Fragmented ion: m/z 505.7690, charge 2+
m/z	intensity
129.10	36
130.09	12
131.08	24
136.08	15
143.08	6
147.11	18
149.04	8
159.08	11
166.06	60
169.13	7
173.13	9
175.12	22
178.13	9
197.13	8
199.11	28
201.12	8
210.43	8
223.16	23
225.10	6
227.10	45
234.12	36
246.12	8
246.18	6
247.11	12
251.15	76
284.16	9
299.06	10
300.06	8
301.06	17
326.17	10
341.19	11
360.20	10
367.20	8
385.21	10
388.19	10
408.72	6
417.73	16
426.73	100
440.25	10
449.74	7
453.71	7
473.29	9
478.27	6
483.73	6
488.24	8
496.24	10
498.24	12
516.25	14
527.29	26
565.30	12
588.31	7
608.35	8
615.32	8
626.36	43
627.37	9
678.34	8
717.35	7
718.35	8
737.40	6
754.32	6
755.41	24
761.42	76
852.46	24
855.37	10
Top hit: SAPEVSVGHK [99%]
PTMs: none
Elemental formula: C43H71N13O15
Theoretical neutral mass: 1009.5193 Da
Error: +4.1 ppm
From protein: Neuroblast differentiation-associated protein AHNAK (AHNAK, Q09666)
Protein positions: 332-341
Species: Homo sapiens
Peptide ends: one end was not made by the enzyme
Order not shown by the fragments: S1-A2, S6-V7, G8-H9
Fragment ions:
ion	m/z
y(1) +K	147.11
y(3) +GH	341.19
y(5) +SV	527.29
y(6) +V	626.36
y(7) +E	755.41
y(8) +P	852.46
y(8)^2+	426.73
b(2) +SA	159.08
y(1)-H2O	129.10
y(1)-NH3	130.09
y(6)-H2O	608.35
y(7)-H2O	737.40
y(8)-H2O^2+	417.73
a(2)	131.08
PEV internal	326.17

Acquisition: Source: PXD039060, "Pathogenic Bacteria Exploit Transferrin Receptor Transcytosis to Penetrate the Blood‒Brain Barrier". The sample originates from Homo sapiens. Experimental condition: strain: HBMEC (human brain microvascular endothelial cells). The proteins were cleaved with trypsin. Spectra were recorded on Q Exactive HF using HCD fragmentation.